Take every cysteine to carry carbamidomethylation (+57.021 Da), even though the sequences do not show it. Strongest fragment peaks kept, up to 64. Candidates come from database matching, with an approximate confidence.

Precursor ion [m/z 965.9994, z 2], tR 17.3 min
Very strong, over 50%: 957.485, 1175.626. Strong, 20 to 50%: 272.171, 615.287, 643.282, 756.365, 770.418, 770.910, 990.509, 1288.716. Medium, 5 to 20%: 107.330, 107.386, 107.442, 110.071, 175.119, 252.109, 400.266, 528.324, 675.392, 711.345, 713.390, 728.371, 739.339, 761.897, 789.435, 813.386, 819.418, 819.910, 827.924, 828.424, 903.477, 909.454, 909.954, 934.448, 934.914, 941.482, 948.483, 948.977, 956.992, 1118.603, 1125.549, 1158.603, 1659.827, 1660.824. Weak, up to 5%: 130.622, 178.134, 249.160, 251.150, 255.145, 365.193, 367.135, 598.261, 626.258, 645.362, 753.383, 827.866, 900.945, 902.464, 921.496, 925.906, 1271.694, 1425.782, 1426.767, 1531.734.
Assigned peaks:
y1 +R 175.12
y2 +P 272.17
y3 +K 400.27
y4 +Q 528.32
y5 +F 675.39
y6 +N 789.44
y7 +N 903.48
y8 +S 990.51
y9 +K 1118.60
y10 +G 1175.63
y11 +L 1288.72
y12^2 +H 713.39
y14^2 +DN 827.92
y15^2 +Y 909.45
b5 643.28
b6 +L 756.37
b7 +G 813.39
b8 +K 941.48
b13 1531.73
b14 +K 1659.83
y2-NH3 255.15
y10-NH3 1158.60
y11-NH3 1271.69
y13-NH3^2 761.90
y15-NH3^2 900.95
b5-NH3 626.26
b6-NH3 739.34
a2 249.16
a5 615.29
a6 728.37
precursor-H2O^2 956.99
precursor-NH3^2 957.49
internal-HL 251.15
internal-NH 252.11
internal-NHL 365.19
internal-DNH 367.14
immonium H 110.07
y14^2 M+1 828.42
y15^2 M+1 909.95
b14 M+1 1660.82
Match: LYDNHLGKSNNFQKPR
Estimated probability: 0.99
PTMs: none
Calculated mass: 1929.9809 Da
Mass error: +1.7 ppm
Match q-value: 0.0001
Species: Homo sapiens
Neutral mass: 1929.984 Da
Order not fixed by the main ion series: D3-N4

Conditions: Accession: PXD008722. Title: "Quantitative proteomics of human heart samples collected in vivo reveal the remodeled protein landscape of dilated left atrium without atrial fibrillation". The origin of the sample is Homo sapiens. The enzyme used for digestion was trypsin. Spectra from Q Exactive, fragmentation method HCD.